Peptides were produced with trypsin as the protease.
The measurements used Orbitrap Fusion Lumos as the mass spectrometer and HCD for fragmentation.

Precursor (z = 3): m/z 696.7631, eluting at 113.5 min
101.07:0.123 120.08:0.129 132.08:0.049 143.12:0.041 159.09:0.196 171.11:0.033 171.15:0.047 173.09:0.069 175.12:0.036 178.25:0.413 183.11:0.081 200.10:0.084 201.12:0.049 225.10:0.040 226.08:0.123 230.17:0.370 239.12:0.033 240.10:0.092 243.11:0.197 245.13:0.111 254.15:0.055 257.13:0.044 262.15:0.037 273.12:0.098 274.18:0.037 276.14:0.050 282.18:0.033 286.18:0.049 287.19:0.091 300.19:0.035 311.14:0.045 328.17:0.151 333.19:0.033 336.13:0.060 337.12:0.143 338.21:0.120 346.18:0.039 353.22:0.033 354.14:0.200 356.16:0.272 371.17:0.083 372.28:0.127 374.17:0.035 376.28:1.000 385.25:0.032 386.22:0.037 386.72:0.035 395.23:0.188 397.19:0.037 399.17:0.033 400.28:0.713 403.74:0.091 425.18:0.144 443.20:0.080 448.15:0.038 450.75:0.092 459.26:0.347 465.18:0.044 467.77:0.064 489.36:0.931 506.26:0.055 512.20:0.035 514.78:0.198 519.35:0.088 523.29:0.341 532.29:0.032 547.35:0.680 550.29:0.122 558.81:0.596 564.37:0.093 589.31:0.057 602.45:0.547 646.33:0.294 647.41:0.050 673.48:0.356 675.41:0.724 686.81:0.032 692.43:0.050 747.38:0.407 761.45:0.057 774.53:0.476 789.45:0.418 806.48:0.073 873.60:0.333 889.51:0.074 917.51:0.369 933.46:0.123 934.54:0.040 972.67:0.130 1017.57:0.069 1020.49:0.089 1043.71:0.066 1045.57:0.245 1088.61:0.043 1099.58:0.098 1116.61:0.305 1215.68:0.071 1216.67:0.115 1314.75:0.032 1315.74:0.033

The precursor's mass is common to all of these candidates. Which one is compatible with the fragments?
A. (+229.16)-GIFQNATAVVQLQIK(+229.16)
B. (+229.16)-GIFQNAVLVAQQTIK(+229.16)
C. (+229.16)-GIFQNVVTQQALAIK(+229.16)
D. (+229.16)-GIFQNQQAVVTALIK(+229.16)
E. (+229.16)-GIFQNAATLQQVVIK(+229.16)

Selected: D, (+229.16)-GIFQNQQAVVTALIK(+229.16).

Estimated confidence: secure, 99%
Annotated peaks: 376.28 y(1); 489.36 y(2); 675.41 b(4); 400.28 b(2); 547.35 b(3); 602.45 y(3); 774.53 y(5); 789.45 b(5); 230.17 intact tag; 917.51 b(6); 673.48 y(4); 873.60 y(6); 1116.61 b(8); 1045.57 b(7); 243.11 QN internal; 328.17 QQA internal; 972.67 y(7); 120.08 Imm-F; 372.28 a(2); 101.07 Imm-Q; 1099.58 b(8)-NH3; 287.19 b(1); 519.35 a(3); 200.10 QA internal; 371.17 QNQ internal; 183.11 VT-H2O internal; 889.51 a(6); 1215.68 b(9); 1017.57 a(7); 173.09 TA internal; 1043.71 y(8); 761.45 a(5); 647.41 a(4); 276.14 FQ internal; 286.18 TAL internal; 201.12 VT internal; 257.13 QQ internal; 1088.61 a(8); 143.12 AV-CO internal; 300.19 VVT internal; 282.18 VVT-H2O internal; 171.11 AV internal; 385.25 VTAL internal; 1314.75 b(10)